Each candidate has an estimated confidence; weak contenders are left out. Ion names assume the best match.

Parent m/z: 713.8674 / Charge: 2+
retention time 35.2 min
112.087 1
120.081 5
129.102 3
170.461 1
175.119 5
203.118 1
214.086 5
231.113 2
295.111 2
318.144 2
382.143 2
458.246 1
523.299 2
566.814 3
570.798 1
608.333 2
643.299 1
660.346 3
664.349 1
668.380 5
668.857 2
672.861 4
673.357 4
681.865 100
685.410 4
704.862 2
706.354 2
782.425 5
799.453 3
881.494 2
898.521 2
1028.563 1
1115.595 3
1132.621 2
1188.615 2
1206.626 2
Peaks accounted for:
m/z 681.865: prec-CH4SO²⁺
m/z 782.425: y7-NH3
m/z 175.119: y1
m/z 120.081: Imm-F
m/z 668.380: y6-NH3
m/z 685.410: y6
m/z 1115.595: y10-NH3
m/z 566.814: y10²⁺
m/z 799.453: y7
m/z 881.494: y8-NH3
m/z 295.111: b2
m/z 704.862: prec-H2O²⁺
m/z 1132.621: y10
m/z 231.113: b2-CH4SO
m/z 318.144: b3-CH4SO
m/z 898.521: y8
m/z 1188.615: b11-CH4SO
m/z 382.143: b3
m/z 523.299: y9²⁺
m/z 112.087: Imm-R-NH3
m/z 1028.563: y9-NH3
m/z 458.246: y4-NH3
Peptide candidates:
#1 FM[Oxidation]SFVNPLSGRR, probability 0.99
Calculated mass: 1425.7187 Da; Error: +1.1 ppm; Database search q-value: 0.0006; Protein's organism: Homo sapiens; Residues the ladder does not order: F1-M2, P7-R11

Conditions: Taxonomy: Homo sapiens. Conditions of this sample: material: right atrium biopsy; clinical group: mitral valve regurgitation; fraction: 7. Cleaved with trypsin. Measured on Q Exactive (HCD).